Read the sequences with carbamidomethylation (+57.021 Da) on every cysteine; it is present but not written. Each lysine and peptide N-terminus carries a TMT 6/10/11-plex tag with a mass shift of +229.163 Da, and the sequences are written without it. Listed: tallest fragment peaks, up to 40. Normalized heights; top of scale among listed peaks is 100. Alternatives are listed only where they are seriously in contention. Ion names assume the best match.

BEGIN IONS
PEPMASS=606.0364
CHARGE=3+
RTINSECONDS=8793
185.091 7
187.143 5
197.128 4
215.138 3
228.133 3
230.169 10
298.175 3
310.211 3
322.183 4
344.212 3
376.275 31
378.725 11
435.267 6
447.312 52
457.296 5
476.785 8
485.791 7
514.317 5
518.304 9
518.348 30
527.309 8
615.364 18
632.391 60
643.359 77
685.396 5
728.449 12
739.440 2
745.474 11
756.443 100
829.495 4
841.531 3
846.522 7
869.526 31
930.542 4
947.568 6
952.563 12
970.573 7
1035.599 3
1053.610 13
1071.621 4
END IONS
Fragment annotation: y1 +K at 376.28, y2 +A at 447.31, y3 +A at 518.35, y4 +N at 632.39, y5 +L at 745.47, y6 +T at 846.52, y7 +T at 947.57, b1 +N at 344.21, b2 +L at 457.30, b3 +G at 514.32, b4 +E at 643.36, b5 +L at 756.44, b6 +I at 869.53, b7 +T at 970.57, b8 +T at 1071.62, y4-NH3 at 615.36, y5-NH3 at 728.45, y6-NH3 at 829.50, y7-NH3 at 930.54, b7-H2O at 952.56, b8-H2O at 1053.61, a6 at 841.53, internal-IT-CO at 187.14, internal-IT-H2O at 197.13, internal-IT at 215.14, internal-LN at 228.13, whole tag at 230.17
Peptide: NLGELITTLNAAK
Reliability: 99%
Modifications: only the fixed ones
Molecular formula: C75[13C]8H144N18[15N]2O24
Calculated mass: 1815.0871 Da
Share of listed intensity explained: 87%
Bond coverage: 12 of 12
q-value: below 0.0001
Protein match: Triosephosphate isomerase (USP5, A0ABI7XRR2)
Species: Felis catus
Order not shown by the fragments: none

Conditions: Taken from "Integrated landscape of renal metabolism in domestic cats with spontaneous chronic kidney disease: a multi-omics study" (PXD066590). Sample: Felis catus. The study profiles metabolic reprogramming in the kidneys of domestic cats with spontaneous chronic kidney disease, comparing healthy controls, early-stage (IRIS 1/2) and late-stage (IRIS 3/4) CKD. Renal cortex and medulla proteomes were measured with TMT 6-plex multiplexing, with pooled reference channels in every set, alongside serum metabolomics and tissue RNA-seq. Recorded for this sample: material: kidney cortex. The peptides result from digestion with trypsin. What were the spectra measured on? Orbitrap Fusion Lumos.